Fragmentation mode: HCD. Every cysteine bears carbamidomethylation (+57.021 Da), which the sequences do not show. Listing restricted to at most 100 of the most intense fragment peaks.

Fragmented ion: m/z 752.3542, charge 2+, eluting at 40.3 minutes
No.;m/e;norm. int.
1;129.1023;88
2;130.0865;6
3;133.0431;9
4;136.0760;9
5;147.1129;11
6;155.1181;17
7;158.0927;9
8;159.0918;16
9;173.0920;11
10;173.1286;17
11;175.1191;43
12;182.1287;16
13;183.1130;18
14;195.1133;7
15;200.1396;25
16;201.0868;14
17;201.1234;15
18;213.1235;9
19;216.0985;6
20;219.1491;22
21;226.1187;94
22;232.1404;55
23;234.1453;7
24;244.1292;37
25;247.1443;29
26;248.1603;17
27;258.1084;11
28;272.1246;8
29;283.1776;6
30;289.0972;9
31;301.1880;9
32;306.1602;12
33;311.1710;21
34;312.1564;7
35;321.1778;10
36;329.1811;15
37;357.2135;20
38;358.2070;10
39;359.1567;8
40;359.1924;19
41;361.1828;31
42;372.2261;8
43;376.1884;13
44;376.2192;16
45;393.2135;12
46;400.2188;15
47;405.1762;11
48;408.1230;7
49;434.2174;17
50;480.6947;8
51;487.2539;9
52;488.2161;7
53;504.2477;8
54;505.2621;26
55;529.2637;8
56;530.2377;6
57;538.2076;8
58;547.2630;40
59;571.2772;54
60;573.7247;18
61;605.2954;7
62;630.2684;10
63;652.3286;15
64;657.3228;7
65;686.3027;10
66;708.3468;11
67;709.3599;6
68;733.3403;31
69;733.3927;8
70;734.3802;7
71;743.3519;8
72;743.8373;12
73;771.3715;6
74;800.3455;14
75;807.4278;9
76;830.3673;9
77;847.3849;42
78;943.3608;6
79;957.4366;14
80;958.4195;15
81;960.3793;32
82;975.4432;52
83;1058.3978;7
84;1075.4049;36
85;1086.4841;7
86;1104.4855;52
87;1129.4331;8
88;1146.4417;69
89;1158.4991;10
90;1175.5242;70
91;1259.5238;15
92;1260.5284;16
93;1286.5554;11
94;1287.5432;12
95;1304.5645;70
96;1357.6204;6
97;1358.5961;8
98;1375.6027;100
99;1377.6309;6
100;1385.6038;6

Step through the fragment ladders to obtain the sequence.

The precursor appears at m/z 752.3542 with charge 2+; its neutral mass is 1502.694 Da.

y ions, from the C-terminus, starting at water plus a proton (19.018):
y1 175.1191: +156.1013 = R
y2 232.1404: +57.0213 = G
y3 361.1828: +129.0424 = E
y4 547.2630: +186.0802 = W
y5 733.3403: +186.0773 = W
y6 847.3849: +114.0446 = N
y7 975.4432: +128.0583 = Q
y8 1104.4855: +129.0423 = E
y9 1175.5242: +71.0387 = A
y10 1304.5645: +129.0403 = E
y11 1375.6027: +71.0382 = A
MH+ - last y ion: 128.10 = K

b ions, from the N-terminus, starting at a proton (1.007):
b2 200.1396: +199.1323 = maybe A + K; order not shown
b3 329.1811: +129.0415 = E
b4 400.2188: +71.0377 = A
b5 529.2637: +129.0449 = E
b6 657.3228: +128.0591 = Q
b8 957.4366: +300.1138 = maybe H + Y, or N + W; order not shown

The peptide KAEAEQNWWEGR is the match, with a theoretical mass of 1502.690 Da.

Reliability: 0.99
Ion assignments: y1-NH3 at 158.0927 | immonium W at 159.0918 | internal-AE-CO at 173.0920 | y1 at 175.1191 | b2-H2O at 182.1287 | b2-NH3 at 183.1130 | b2 at 200.1396 | internal-AE at 201.0868 | y2 at 232.1404 | internal-EQ at 258.1084 | internal-AEA at 272.1246 | a3 at 301.1880 | b3-H2O at 311.1710 | b3-NH3 at 312.1564 | b3 at 329.1811 | y3 at 361.1828 | a4 at 372.2261 | b4 at 400.2188 | b5 at 529.2637 | y4-NH3 at 530.2377 | y4 at 547.2630 | b6 at 657.3228 | y5 at 733.3403 | p-H2O++ at 743.3519 | p-NH3++ at 743.8373 | y6 at 847.3849 | b8 at 957.4366 | y7-NH3 at 958.4195 | y7 at 975.4432 | y8-H2O at 1086.4841 | y8 at 1104.4855 | y9-NH3 at 1158.4991 | y9 at 1175.5242 | y10-H2O at 1286.5554 | y10-NH3 at 1287.5432 | y10 at 1304.5645 | y11 at 1375.6027